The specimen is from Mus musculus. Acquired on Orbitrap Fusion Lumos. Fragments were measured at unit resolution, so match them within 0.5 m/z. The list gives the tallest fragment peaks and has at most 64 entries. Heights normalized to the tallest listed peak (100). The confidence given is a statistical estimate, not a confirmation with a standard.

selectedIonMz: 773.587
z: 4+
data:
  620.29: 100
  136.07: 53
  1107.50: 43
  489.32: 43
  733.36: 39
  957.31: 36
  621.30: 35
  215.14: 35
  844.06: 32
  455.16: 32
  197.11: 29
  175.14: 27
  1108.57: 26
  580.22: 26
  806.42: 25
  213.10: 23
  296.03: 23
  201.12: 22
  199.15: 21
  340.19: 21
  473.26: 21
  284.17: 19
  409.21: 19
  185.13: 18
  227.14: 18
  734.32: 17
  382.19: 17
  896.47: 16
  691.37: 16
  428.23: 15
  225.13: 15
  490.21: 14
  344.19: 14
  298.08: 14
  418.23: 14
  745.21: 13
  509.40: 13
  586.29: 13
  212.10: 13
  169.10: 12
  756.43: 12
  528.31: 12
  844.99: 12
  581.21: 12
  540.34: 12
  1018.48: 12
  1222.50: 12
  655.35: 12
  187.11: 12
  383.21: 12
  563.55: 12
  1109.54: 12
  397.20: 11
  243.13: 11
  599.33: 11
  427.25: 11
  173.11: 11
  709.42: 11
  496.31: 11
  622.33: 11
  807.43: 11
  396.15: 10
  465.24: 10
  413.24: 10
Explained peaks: Imm-Y (136.07), y1 (175.14), a2 (215.14), b2-H2O (225.13), b2 (243.13), b3-H2O (340.19), y3 (418.23), b4-H2O (455.16), b4 (473.26), y4 (489.32), y4 13C (490.21), b5 (586.29), y5 (620.29), y5 13C (621.30), b6-H2O (655.35), y6 (733.36), y6 13C (734.32), y14²⁺ (844.06), y7 (896.47), y16²⁺ (957.31), y9 (1107.50), y9 13C (1108.57), y10 (1222.50)
Putative peptide: ELDDISLT(ph)PDPEPTHEDPNYLMANER 0.85 / ELDDIS(ph)LTPDPEPTHEDPNYLMANER 0.15
Positional isomers that this scan does not fully resolve.
Mods: phosphorylation on T8; Chemical formula: C128H196N33O52PS; Matched intensity: 52%; Bonds covered: 13 of 25; Species: Mus musculus; Order taken from the database: E1-L2, S6-D10, P11-E12, P13-E16, P18-N19, N24-E25